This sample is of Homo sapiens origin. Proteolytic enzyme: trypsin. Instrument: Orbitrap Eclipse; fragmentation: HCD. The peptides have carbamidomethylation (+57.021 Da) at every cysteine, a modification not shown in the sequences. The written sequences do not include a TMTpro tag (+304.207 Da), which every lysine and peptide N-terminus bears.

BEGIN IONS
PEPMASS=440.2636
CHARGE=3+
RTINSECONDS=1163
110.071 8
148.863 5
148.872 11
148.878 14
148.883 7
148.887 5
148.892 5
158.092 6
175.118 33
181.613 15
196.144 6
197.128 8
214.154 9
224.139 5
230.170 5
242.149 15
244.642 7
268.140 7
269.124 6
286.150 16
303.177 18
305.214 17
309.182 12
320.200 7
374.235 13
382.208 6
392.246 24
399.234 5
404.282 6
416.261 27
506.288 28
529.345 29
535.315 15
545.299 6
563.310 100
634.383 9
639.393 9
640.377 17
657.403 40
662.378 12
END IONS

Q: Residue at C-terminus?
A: The residue is arginine (R).

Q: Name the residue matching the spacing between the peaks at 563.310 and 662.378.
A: The gap is 99.068, which matches valine (V), residue mass 99.068.

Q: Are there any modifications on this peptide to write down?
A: Modifications to report: none.

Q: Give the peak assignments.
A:
- y1-NH3, 158.09
- y1, 175.12
- internal QL-CO, 214.15
- internal QL, 242.15
- y2-NH3, 286.15
- y2, 303.18
- intact tag, 305.21
- b1, 392.25
- y3-NH3, 399.23
- y3, 416.26
- b2, 506.29
- y4, 529.35
- a3, 535.32
- b3-H2O, 545.30
- b3, 563.31
- a4, 634.38
- y5-NH3, 640.38
- y5, 657.40
- b4, 662.38

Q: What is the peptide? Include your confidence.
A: SNGVQLLQR - confident, 99%

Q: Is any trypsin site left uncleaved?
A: Zero.

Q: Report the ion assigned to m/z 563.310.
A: The peak at m/z 563.310 comes from b3, that is, the first 3 residues (SNG), charge 1+.

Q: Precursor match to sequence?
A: A theoretical m/z of 440.2636 puts the error at 0.0 ppm.

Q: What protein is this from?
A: Protein unc-45 homolog A (UNC45A, Q9H3U1), residues 194 to 202.